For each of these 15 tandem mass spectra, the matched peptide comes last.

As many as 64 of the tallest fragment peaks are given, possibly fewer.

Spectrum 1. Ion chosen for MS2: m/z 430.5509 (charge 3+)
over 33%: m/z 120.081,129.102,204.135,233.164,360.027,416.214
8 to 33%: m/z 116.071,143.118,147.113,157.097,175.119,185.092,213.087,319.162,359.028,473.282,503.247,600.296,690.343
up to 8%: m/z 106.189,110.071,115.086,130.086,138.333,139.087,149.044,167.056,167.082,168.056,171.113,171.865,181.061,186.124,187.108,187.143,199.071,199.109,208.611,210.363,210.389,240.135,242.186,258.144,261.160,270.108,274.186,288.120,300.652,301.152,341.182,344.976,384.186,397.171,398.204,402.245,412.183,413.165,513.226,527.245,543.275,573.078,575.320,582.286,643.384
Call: FIKEGDPSPDGK
Assignment confidence: almost certain, 99%
Elemental formula: C57H88N14O20; Calculated mass: 1288.6299 Da; Precursor mass error: +0.7 ppm; Share of listed intensity explained: 71%; Cleavages seen: 8 of 11; Stretches of unproven order: F1-I2, K3-G5
Peaks accounted for:
mz,ion
120.081,imm. F
129.102,y1-H2O
130.086,y1-NH3
147.113,y1
157.097,int(PS-CO)
167.082,int(PS-H2O)
185.092,int(PS)
186.124,b3-H2O²⁺
187.108,y2-NH3
204.135,y2
208.611,y4²⁺
213.087,int(DP)
233.164,a2
240.135,int(KE-H2O)
242.186,int(IK)
258.144,int(KE)
261.160,b2
270.108,int(GDP)
300.652,y6²⁺
301.152,y3-H2O
319.162,y3
397.171,int(DPSP)
398.204,y4-H2O
416.214,y4
503.247,y5
575.320,b5
582.286,y6-H2O
600.296,y6
690.343,b6

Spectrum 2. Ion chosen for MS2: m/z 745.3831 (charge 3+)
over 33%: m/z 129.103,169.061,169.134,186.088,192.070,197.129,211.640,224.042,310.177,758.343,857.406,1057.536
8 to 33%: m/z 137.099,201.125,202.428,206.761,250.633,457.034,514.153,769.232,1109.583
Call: GQPVLGKDDAPVTVVEFGDYK
Assignment confidence: highly likely, 90%
Elemental formula: C101H156N24O33; Calculated mass: 2233.1267 Da; Precursor mass error: +0.4 ppm; Share of listed intensity explained: 38%; Cleavages seen: 4 of 20; Stretches of unproven order: G1-Q2, P3-V14, E16-D19, Y20-K21
Peaks accounted for:
mz,ion
129.103,y1-H2O
169.061,b2-NH3
186.088,b2
310.177,y2
758.343,y6
857.406,y7

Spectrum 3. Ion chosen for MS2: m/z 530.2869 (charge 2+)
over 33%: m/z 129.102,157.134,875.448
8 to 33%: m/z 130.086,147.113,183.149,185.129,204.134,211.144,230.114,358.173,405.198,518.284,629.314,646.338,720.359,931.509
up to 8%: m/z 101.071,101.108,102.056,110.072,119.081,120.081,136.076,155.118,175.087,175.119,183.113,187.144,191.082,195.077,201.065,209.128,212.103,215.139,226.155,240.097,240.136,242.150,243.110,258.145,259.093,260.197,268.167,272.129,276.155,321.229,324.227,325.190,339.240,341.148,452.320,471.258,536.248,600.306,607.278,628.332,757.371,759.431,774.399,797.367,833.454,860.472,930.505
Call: AITQQLEEK
Assignment confidence: almost certain, 99%
Elemental formula: C45H78N12O17; Calculated mass: 1058.5608 Da; Precursor mass error: -1.5 ppm; Share of listed intensity explained: 71%; Cleavages seen: 7 of 8; Stretches of unproven order: A1-I2
Peaks accounted for:
mz,ion
101.071,imm. Q
101.108,imm. K
102.056,imm. E
129.102,y1-H2O
130.086,y1-NH3
147.113,y1
157.134,a2
185.129,b2
187.144,int(IT-CO)
212.103,int(TQ-H2O)
215.139,int(IT)
230.114,int(TQ)
242.150,int(QL)
258.145,y2-H2O
259.093,int(EE)
268.167,b3-H2O
276.155,y2
358.173,int(TQQ)
405.198,y3
471.258,int(ITQQ)
518.284,y4
628.332,y5-H2O
629.314,y5-NH3
646.338,y5
757.371,y6-NH3
774.399,y6
875.448,y7

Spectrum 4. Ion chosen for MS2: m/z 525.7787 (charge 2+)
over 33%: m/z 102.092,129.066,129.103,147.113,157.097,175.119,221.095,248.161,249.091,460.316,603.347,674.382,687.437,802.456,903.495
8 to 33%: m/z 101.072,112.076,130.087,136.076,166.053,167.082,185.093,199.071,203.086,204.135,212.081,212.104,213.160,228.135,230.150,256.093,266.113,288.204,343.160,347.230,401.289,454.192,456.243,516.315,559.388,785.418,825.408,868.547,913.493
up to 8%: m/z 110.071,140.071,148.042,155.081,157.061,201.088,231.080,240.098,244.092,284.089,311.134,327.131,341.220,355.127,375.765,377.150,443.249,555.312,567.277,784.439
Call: M[+15.9949]TDGAVLVTK
Assignment confidence: almost certain, 99%
Elemental formula: C44H79N11O16S; Calculated mass: 1049.5427 Da; Precursor mass error: +0.1 ppm; Share of listed intensity explained: 44%; Cleavages seen: 7 of 9; Stretches of unproven order: M1-T2, G4-A5
Peaks accounted for:
mz,ion
129.103,y1-H2O
130.087,y1-NH3
147.113,y1
185.093,b2-CH4SO
221.095,a2
228.135,int(GAV)
230.150,y2-H2O
231.080,b2-H2O
244.092,int(DGA)
248.161,y2
249.091,b2
341.220,int(GAVL)
343.160,int(DGAV)
347.230,y3
443.249,y9-H2O²⁺
460.316,y4
559.388,y5
687.437,y7
802.456,y8

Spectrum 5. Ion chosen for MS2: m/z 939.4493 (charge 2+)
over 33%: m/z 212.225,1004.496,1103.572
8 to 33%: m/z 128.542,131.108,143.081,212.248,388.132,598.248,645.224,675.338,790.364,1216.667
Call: AAENEM[+15.9949]IVTLDDQERK
Assignment confidence: highly likely, 90%
Elemental formula: C76H128N22O31S; Calculated mass: 1876.8837 Da; Precursor mass error: +0.2 ppm; Share of listed intensity explained: 74%; Cleavages seen: 6 of 15; Stretches of unproven order: E3-M6, T9-L10, D12-K16
Peaks accounted for:
mz,ion
143.081,b2
598.248,b6-CH4SO
645.224,b6-NH3
675.338,y5
790.364,y6
1004.496,y8
1103.572,y9
1216.667,y10

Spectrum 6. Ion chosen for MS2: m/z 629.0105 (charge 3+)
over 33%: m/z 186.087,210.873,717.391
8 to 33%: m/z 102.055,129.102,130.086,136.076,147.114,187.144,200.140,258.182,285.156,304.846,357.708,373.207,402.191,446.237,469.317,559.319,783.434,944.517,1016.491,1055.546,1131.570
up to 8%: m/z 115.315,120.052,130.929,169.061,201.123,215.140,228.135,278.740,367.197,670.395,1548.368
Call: KGLAVEANASNISALNGQK
Assignment confidence: highly likely, 90%
Elemental formula: C79H137N25O28; Calculated mass: 1884.0065 Da; Precursor mass error: +1.7 ppm; Share of listed intensity explained: 47%; Cleavages seen: 8 of 18; Stretches of unproven order: K1-V5, E6-N8, A9-S10, S13-A14, N16-Q18
Peaks accounted for:
mz,ion
102.055,imm. E
129.102,y1-H2O
130.086,y1-NH3
147.114,y1
285.156,int(LNG)
446.237,y4
469.317,b5
559.319,y5
717.391,y7
783.434,b8
944.517,y9
1055.546,b11

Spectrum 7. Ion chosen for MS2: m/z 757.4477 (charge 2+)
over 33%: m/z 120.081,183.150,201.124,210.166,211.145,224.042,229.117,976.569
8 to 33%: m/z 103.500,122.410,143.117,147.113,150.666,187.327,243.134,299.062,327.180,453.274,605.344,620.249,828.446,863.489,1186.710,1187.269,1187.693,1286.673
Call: LDVPLIEVFEIVK
Assignment confidence: highly likely, 90%
Elemental formula: C73H120N14O20; Calculated mass: 1512.8803 Da; Precursor mass error: +0.3 ppm; Share of listed intensity explained: 40%; Cleavages seen: 5 of 12; Stretches of unproven order: L1-D2, P4-L5, E7-V12
Peaks accounted for:
mz,ion
120.081,imm. F
147.113,y1
201.124,a2
229.117,b2
453.274,int(PLIE)
863.489,y7
976.569,y8
1186.710,y10

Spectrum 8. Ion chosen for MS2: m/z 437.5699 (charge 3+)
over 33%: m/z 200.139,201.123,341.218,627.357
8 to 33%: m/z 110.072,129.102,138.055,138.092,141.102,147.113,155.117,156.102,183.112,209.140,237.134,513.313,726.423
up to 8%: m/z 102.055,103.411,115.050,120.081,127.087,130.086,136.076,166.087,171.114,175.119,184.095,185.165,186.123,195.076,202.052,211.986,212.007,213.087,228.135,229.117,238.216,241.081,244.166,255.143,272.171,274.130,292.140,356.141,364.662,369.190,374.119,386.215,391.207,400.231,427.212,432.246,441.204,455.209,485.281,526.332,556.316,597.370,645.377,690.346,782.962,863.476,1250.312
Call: NIEEDLAGKPPK
Assignment confidence: almost certain, 99%
Elemental formula: C57H95N15O20; Calculated mass: 1309.6878 Da; Precursor mass error: +0.1 ppm; Share of listed intensity explained: 24%; Cleavages seen: 6 of 11; Stretches of unproven order: N1-I2, E3-L6, G8-K9
Peaks accounted for:
mz,ion
102.055,imm. E
129.102,y1-H2O
130.086,y1-NH3
147.113,y1
171.114,y3²⁺
200.139,a2
228.135,b2
244.166,y2
341.218,y3
526.332,y5
597.370,y6

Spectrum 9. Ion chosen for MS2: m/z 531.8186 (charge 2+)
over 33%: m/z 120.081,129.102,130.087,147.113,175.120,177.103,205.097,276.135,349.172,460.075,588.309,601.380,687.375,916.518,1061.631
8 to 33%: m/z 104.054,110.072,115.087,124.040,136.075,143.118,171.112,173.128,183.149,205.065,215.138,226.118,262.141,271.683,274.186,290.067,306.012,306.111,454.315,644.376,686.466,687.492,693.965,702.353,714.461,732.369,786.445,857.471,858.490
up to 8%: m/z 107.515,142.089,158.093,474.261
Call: RLIAFISDK
Assignment confidence: almost certain, 99%
Elemental formula: C49H83N13O13; Calculated mass: 1061.6233 Da; Precursor mass error: -0.6 ppm; Share of listed intensity explained: 38%; Cleavages seen: 5 of 8; Stretches of unproven order: R1-A4
Peaks accounted for:
mz,ion
120.081,imm. F
129.102,y1-H2O
130.087,y1-NH3
147.113,y1
262.141,y2
349.172,y3
454.315,b4
601.380,b5
714.461,b6
916.518,b8

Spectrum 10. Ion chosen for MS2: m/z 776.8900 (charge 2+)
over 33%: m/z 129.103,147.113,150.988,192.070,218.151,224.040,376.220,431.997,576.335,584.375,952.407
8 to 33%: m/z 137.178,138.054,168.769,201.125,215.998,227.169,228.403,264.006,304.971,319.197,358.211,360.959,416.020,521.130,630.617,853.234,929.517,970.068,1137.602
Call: ASQEHAEQAIQAAAK
Assignment confidence: highly likely, 90%
Elemental formula: C64H105N21O24; Calculated mass: 1551.7641 Da; Precursor mass error: +0.8 ppm; Share of listed intensity explained: 26%; Cleavages seen: 5 of 14; Stretches of unproven order: A1-E4, H5-A6, E7-A9, I10-A13
Peaks accounted for:
mz,ion
129.103,y1-H2O
147.113,y1
201.125,y2-NH3
218.151,y2
929.517,y9
952.407,b9
1137.602,y11

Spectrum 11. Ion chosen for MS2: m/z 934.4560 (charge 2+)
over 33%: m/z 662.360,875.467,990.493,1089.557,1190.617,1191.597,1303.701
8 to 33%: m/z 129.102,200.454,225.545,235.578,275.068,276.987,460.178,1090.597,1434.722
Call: TTGC[+71.0371]MITVDGGVPAAFTR
Assignment confidence: highly likely, 90%
Peaks accounted for:
mz,ion
662.360,y6
875.467,y9
990.493,y10
1089.557,y11
1190.617,y12
1303.701,y13
1434.722,y14

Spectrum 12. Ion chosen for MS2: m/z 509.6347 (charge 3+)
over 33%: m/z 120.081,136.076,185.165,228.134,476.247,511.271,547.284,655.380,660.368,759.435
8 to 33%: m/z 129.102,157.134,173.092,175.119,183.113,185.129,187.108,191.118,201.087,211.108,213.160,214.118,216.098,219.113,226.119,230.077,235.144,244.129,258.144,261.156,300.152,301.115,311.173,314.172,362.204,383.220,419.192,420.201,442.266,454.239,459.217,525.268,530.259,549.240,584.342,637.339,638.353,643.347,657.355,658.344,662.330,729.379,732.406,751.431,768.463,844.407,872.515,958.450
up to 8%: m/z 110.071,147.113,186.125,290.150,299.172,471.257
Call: LNVSGLALVIANTNK
Assignment confidence: almost certain, 99%
Elemental formula: C67H119N19O21; Calculated mass: 1525.8828 Da; Precursor mass error: -0.3 ppm; Share of listed intensity explained: 54%; Cleavages seen: 11 of 14; Stretches of unproven order: L1-N2, V3-G5
Peaks accounted for:
mz,ion
129.102,y1-H2O
147.113,y1
157.134,int(LA-CO)
173.092,y3-NH3²⁺
185.129,int(LA)
185.165,int(LV-CO)
186.125,int(NV-CO)
187.108,int(VS)
211.108,b2-NH3
213.160,int(LV)
214.118,int(NV)
216.098,int(NT)
228.134,b2
244.129,y2-NH3
258.144,int(SGL)
261.156,y2
299.172,int(IAN)
362.204,y3
459.217,y4-NH3
471.257,b5
476.247,y4
530.259,y5-NH3
547.284,y5
584.342,b6
638.353,b7-NH3
643.347,y6-NH3
655.380,b7
660.368,y6
751.431,b8-NH3
759.435,y7
768.463,b8
872.515,y8

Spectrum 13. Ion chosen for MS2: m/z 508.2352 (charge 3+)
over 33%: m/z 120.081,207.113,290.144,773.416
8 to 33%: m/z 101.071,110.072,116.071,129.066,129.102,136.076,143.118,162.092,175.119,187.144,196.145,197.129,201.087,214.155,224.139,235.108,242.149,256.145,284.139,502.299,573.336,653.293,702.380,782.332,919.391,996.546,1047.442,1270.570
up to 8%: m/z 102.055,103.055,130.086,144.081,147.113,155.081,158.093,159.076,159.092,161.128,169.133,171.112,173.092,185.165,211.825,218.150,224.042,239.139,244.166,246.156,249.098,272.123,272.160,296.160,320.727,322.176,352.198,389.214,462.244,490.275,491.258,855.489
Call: SFQIQHETFDDR
Assignment confidence: almost certain, 99%
Elemental formula: C66H95N19O23; Calculated mass: 1521.6848 Da; Precursor mass error: -0.7 ppm; Share of listed intensity explained: 42%; Cleavages seen: 7 of 11; Stretches of unproven order: S1-F2, Q3-I4, T8-D10
Peaks accounted for:
mz,ion
101.071,imm. Q
102.055,imm. E
110.072,imm. H
120.081,imm. F
158.093,y1-NH3
175.119,y1
207.113,a2
235.108,b2
290.144,y2
653.293,y5
782.332,y6
919.391,y7
1047.442,y8
1270.570,y10-H2O

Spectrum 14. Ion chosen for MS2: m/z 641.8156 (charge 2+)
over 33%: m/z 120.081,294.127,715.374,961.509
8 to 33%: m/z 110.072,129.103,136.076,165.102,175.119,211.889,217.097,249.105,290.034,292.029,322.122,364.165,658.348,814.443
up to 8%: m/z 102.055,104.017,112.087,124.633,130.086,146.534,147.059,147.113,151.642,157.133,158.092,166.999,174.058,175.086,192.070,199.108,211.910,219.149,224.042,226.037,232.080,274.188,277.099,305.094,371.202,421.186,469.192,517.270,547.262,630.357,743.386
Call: FC[+71.0371]FVGPSLGER
Assignment confidence: highly likely, 90%
Peaks accounted for:
mz,ion
102.055,imm. E
112.087,imm. R-NH3
120.081,imm. F
158.092,y1-NH3
175.119,y1
294.127,a2
322.122,b2
469.192,b3
658.348,y6
715.374,y7
814.443,y8
961.509,y9

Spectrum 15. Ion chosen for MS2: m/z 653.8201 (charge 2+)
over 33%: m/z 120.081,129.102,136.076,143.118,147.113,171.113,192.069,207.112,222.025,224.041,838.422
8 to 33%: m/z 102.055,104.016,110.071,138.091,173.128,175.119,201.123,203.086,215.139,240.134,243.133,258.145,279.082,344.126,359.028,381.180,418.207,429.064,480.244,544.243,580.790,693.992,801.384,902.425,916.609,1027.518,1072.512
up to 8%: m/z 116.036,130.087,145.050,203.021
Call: GLSFTGSLYSM[+15.9949]K
Assignment confidence: almost certain, 99%
Elemental formula: C58H91N13O19S; Calculated mass: 1305.6275 Da; Precursor mass error: -1.4 ppm; Share of listed intensity explained: 49%; Cleavages seen: 7 of 11; Stretches of unproven order: G1-L2, G6-L8, S10-M11
Peaks accounted for:
mz,ion
120.081,imm. F
129.102,y1-H2O
130.087,y1-NH3
136.076,imm. Y
143.118,a2
147.113,y1
171.113,b2
173.128,int(LS-CO)
201.123,int(LS)
240.134,b3-H2O
258.145,b3
381.180,y3
480.244,y4-CH4SO
544.243,y4
801.384,y7
902.425,y8

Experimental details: The analysed material came from Bacillus subtilis subsp. subtilis str. 168. Enzymatic digestion was performed using trypsin. The data come from Q Exactive.